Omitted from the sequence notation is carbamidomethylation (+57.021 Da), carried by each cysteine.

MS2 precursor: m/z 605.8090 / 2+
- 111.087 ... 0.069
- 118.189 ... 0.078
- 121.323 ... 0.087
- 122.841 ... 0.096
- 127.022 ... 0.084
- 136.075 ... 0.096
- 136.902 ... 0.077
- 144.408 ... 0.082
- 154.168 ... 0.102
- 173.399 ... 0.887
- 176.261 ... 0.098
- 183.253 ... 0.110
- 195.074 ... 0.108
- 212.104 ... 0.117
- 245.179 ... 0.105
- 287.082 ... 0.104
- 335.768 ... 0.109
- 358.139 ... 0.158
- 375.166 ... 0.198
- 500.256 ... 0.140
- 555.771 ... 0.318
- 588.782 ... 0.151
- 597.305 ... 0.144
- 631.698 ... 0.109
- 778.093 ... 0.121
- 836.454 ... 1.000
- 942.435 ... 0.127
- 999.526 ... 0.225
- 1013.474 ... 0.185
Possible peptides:
1) NPYPYSVTAAK (confidence 0.40)
2) another sequence or form (confidence 0.60)
Explained peaks:
136.075,immonium Y
195.074,b2-NH3+
212.104,b2+
358.139,b3-NH3+
375.166,b3+
500.256,y9++
597.305,prec-NH3++
836.454,y8+
999.526,y9+

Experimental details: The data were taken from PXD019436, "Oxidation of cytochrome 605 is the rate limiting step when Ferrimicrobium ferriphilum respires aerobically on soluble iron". organism=Ferrimicrobium acidiphilum DSM 19497. Experimental condition: run type: fraction series; strain: DSM 19497; material: cells; fraction: basic reverse phase fraction 07. Protease used: trypsin. Fragmentation was carried out by HCD, with Orbitrap Fusion as the instrument.